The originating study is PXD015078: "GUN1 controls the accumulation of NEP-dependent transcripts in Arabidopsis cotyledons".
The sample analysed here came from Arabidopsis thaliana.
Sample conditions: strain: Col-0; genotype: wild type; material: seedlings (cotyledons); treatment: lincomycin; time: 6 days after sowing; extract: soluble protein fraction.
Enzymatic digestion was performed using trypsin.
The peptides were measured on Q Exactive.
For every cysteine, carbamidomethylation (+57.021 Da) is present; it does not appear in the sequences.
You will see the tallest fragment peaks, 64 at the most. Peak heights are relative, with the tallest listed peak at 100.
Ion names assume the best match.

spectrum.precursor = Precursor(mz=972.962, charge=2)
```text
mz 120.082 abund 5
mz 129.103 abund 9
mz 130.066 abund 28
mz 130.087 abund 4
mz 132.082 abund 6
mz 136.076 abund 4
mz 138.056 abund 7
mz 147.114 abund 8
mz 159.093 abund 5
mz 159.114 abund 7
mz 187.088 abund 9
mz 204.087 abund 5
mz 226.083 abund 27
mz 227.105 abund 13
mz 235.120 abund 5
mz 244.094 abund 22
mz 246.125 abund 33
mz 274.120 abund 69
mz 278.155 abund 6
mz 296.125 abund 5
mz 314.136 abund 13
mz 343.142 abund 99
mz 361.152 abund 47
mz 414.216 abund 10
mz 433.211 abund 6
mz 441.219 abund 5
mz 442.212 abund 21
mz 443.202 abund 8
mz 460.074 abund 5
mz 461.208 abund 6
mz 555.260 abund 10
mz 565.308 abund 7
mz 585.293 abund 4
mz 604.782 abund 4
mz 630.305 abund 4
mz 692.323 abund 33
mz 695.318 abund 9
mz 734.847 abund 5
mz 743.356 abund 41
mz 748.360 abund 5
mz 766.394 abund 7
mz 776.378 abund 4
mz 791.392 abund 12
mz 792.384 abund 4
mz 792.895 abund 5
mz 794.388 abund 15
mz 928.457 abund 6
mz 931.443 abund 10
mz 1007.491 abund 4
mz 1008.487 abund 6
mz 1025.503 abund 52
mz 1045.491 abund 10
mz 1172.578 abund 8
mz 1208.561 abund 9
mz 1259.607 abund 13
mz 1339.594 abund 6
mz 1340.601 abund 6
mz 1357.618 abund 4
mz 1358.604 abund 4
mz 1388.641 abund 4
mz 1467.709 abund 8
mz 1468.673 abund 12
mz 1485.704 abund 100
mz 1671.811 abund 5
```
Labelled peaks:
m/z 120.082: imm F
m/z 129.103: y1-H2O
m/z 130.087: y1-NH3
m/z 136.076: imm Y
m/z 147.114: y1
m/z 159.093: imm W
m/z 227.105: internal PE
m/z 235.120: internal PH
m/z 246.125: a2
m/z 274.120: b2
m/z 278.155: y2
m/z 296.125: internal PES-H2O
m/z 314.136: internal PES
m/z 343.142: b3-H2O
m/z 361.152: b3
m/z 441.219: y3
m/z 442.212: b4-H2O
m/z 461.208: internal PESF
m/z 555.260: y4
m/z 585.293: internal PHVHN
m/z 630.305: y10^2
m/z 692.323: y5
m/z 695.318: internal PESFPH
m/z 734.847: y12-NH3^2
m/z 743.356: y12^2
m/z 748.360: internal PHVHNY
m/z 791.392: y6
m/z 792.895: y13^2
m/z 928.457: y7
m/z 1008.487: y8-NH3
m/z 1025.503: y8
m/z 1172.578: y9
m/z 1259.607: y10
m/z 1388.641: y11
m/z 1467.709: y12-H2O
m/z 1468.673: y12-NH3
m/z 1485.704: y12
m/z 1671.811: y14
Putative IDs:
1. SWSVPESFPHVHNYMK	very strong
Chemical formula: C90H125N23O24S; Backbone bonds with an ion: 14 of 15; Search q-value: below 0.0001; Measured neutral mass: 1943.909 Da; Order not shown by the fragments: S1-W2